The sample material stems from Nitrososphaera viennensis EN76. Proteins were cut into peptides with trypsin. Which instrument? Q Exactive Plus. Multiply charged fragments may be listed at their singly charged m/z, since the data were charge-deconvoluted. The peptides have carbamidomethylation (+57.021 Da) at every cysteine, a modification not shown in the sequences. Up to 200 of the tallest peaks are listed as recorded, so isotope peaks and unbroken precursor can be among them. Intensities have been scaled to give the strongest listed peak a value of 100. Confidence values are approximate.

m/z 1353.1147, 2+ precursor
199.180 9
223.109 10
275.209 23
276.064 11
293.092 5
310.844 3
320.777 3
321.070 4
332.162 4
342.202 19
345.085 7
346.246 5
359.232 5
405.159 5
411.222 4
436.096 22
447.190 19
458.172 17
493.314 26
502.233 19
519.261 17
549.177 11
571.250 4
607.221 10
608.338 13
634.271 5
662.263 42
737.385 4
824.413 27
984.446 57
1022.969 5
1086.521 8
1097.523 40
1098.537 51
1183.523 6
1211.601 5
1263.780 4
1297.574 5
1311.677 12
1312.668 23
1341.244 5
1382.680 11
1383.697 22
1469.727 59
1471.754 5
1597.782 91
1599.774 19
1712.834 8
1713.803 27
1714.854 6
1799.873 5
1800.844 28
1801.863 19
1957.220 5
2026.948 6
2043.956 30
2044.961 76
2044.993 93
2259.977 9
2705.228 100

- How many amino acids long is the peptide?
  Residue count: 24.

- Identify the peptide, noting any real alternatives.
  LLDCCPFSDGASATILCSEDFAKK
Assignment confidence: 99%

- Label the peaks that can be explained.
  199.180 [a2+], 275.209 [y2+], 276.064 [int. DC], 321.070 [int. CC], 332.162 [int. PFS], 342.202 [b3+], 346.246 [y3+], 405.159 [int. CPF], 436.096 [int. DCC], 447.190 [int. PFSD], 493.314 [y4+], 502.233 [b4+], 549.177 [int. LDCC], 608.338 [y5+], 634.271 [a5+], 662.263 [b5+], 737.385 [y6+], 824.413 [y7+], 984.446 [y8+], 1097.523 [y9+], 1311.677 [y11+], 1382.680 [y12+], 1469.727 [y13+], 1597.782 [y15+], 1712.834 [y16+], 1799.873 [y17+], 2026.948 [y19-NH3+], 2043.956 [y19+], 2705.228 [parent+]

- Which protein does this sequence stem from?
  Acetoacetyl-CoA thiolase (NVIE_020330, A0A060HM92), residues 204 to 227.

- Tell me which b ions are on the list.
  b3, b4 and b5.